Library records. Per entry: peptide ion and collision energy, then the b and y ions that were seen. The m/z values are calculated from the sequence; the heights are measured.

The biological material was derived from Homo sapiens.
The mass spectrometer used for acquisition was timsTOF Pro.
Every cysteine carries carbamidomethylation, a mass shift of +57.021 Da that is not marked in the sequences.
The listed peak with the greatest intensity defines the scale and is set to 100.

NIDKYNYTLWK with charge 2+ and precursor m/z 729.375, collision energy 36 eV
333.192/100% [y2]
343.161/41% [b3]
446.276/48% [y3]
471.256/15% [b4]
547.324/53% [y4]
634.320/19% [b5]
710.387/39% [y5]
748.362/30% [b6]
824.430/44% [y6]
911.426/26% [b7]
987.493/37% [y7]
1012.473/55% [b8]
1115.588/19% [y8]
1125.557/30% [b9]
1230.615/52% [y9]

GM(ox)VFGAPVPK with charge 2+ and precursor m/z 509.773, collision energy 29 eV
205.064/31% [b2]
244.166/69% [y2]
304.133/47% [b3]
343.234/13% [y3]
440.287/34% [y4]
511.324/15% [y5]
568.345/96% [y6]
579.260/28% [b6]
715.414/100% [y7]
814.482/42% [y8]

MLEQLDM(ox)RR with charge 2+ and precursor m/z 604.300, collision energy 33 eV
245.132/66% [b2]
331.220/68% [y2]
374.174/57% [b3]
478.255/100% [y3]
502.233/66% [b4]
615.317/84% [b5]
706.366/69% [y5]
730.344/84% [b6]
834.425/55% [y6]

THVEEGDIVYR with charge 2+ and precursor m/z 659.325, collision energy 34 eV
239.114/60% [b2]
338.182/100% [y2]
437.251/32% [y3]
467.225/34% [b4]
550.335/72% [y4]
596.267/7% [b5]
722.383/31% [y6]
768.316/43% [b7]
851.426/53% [y7]
881.400/52% [b8]
980.468/38% [y8]
1079.537/43% [y9]

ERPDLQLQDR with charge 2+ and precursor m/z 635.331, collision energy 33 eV
286.151/76% [b2]
290.146/100% [y2]
418.204/58% [y3]
498.231/73% [b4]
531.289/58% [y4]
659.347/27% [y5]
739.373/58% [b6]
772.431/79% [y6]
852.457/48% [b7]
887.458/24% [y7]
980.516/11% [b8]
984.511/34% [y8]
1095.543/11% [b9]